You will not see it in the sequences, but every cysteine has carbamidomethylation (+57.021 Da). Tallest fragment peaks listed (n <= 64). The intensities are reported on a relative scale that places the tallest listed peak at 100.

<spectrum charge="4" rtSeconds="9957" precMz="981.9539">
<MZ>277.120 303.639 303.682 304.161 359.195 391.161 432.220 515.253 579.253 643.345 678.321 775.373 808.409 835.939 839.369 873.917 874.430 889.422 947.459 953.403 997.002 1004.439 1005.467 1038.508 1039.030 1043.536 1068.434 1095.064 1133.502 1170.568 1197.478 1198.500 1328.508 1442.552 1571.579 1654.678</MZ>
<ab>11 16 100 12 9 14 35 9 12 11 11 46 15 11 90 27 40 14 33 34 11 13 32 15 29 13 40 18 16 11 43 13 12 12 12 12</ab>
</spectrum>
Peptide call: TKEVNAESALKEVTDMFVTLFENMEDNPYM(+15.99)QER
Match confidence: very high
Lower-ranked matches: none in contention
Mass error: -1.0 ppm
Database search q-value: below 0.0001
Organism: Streptococcus mutans
Precursor neutral mass: 3923.786 Da
Fragment ions:
ion	m/z
internal FE	277.120
y2	304.161
b3	359.195
internal FEN	391.161
y3	432.220
y4-CH4SO	515.253
y4	579.253
b6	643.345
y5-CH4SO	678.321
y6-CH4SO	775.373
b15(2+)	808.409
y6	839.369
b16(2+)	873.917
b17(2+)	947.459
y7	953.403
b18(2+)	997.002
y8-CH4SO	1004.439
b19-H2O(2+)	1038.508
b19-NH3(2+)	1039.030
b10	1043.536
y8	1068.434
b20-H2O(2+)	1095.064
y9	1197.478
y10	1328.508
y11	1442.552
y12	1571.579
y13-CH4SO	1654.678

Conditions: The biological material was derived from Streptococcus mutans serotype C. Experimental condition: material: cytoplasmic membrane; medium: Terleckyj defined medium; genotype: wild type. Enzymatic digestion was performed using trypsin. Analysis was carried out on Q Exactive HF.